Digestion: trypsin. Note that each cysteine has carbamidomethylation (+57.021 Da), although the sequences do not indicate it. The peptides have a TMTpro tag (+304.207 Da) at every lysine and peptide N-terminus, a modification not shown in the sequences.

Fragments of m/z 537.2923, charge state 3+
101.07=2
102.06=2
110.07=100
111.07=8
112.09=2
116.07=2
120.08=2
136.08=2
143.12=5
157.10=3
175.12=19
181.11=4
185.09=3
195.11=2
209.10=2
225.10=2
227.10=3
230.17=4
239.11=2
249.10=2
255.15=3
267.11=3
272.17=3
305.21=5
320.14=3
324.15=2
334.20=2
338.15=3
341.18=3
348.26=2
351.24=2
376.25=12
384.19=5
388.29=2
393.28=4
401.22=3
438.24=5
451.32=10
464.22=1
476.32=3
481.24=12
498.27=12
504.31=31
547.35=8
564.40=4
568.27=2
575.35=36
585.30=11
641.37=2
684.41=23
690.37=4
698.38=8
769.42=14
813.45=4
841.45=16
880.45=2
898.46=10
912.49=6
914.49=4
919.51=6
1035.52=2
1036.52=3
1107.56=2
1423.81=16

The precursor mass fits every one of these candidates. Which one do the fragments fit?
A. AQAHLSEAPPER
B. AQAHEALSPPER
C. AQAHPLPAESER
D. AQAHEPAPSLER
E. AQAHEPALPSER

Answer B: AQAHEALSPPER. Number of matched b and y ions: 8 for A, 13 for B, 7 for C, 8 for D and 8 for E.

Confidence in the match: 0.99
Annotation: 110.07 [H immonium]; 575.35 [b3]; 504.31 [b2]; 175.12 [y1]; 841.45 [b5]; 769.42 [y7]; 498.27 [y4]; 376.25 [b1]; 481.24 [y4-NH3]; 585.30 [y5]; 898.46 [y8]; 547.35 [a3]; 698.38 [y6]; 111.07 [H immonium 13C]; 912.49 [b6]; 305.21 [whole tag]; 384.19 [y3-NH3]; 181.11 [int(AH-CO)]; 813.45 [a5]; 227.10 [int(PE)]; 267.11 [int(HE)]; 341.18 [y6-NH3++]; 185.09 [int(SP)]; 401.22 [y3]; 476.32 [a2]; 157.10 [int(SP-CO)]; 320.14 [int(AHE-H2O)]; 338.15 [int(AHE)]; 102.06 [E immonium]; 324.15 [int(PPE)]; 101.07 [Q immonium]; 568.27 [y5-NH3]; 249.10 [int(HE-H2O)]; 239.11 [int(HE-CO)]; 348.26 [a1]; 112.09 [R-NH3 immonium]; 209.10 [int(AH)]; 195.11 [int(PP)]; 880.45 [y8-H2O]; 1035.52 [y9]